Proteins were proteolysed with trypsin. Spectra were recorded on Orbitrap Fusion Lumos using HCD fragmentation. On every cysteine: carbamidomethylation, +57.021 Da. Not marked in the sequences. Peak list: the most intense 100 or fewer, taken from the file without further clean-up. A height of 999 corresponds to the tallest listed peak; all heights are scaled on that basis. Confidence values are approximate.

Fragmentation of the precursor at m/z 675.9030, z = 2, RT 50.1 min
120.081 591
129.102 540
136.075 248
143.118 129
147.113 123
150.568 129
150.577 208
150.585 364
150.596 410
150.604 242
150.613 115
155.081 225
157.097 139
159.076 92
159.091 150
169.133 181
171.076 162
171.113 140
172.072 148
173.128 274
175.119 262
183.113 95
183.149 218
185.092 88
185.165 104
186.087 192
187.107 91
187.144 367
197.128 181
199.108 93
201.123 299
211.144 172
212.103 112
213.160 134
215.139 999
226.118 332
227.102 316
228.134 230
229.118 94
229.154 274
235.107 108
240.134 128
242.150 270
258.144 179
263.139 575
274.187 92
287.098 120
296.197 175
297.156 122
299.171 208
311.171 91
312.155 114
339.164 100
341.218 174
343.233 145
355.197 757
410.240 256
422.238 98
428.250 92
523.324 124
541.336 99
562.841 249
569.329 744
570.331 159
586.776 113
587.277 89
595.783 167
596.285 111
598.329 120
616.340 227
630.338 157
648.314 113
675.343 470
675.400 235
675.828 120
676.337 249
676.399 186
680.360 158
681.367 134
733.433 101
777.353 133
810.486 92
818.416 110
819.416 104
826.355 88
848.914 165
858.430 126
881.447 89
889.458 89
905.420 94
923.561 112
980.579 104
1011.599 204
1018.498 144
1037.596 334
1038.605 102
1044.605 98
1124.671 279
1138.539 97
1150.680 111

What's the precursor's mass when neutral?
1349.791 Da, calculated as (m/z − 1.00728) × 2.

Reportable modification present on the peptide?
None.

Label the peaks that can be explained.
  215.139 y2 +PV
  343.233 y3 +K
  569.329 y5 +PE
  923.561 y8 +LLQ
  980.579 y9 +G
  1037.596 y10 +G
  1150.680 y11 +L
  201.123 b2 +LS
  428.250 b5 +LGG
  541.336 b6 +L
  197.128 y2-H2O
  680.360 y6-NH3
  183.113 b2-H2O
  296.197 b3-H2O
  410.240 b5-H2O
  523.324 b6-H2O
  173.128 a2
  228.134 int(LGG)
  240.134 int(SLG-H2O)
  258.144 int(SLG)
  341.218 int(LGGL)
  355.197 int(PEK)
  570.331 y5 iso1
  681.367 y6-NH3 iso1
  1038.605 y10 iso1

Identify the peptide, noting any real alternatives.
- LSLGGLLQPEKPV [99%]

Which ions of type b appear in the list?
b2, b5 and b6.

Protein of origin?
Cytochrome P450 3A4 (CYP3A4, P08684), residues 477 to 489.

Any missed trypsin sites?
Missed cleavages: none.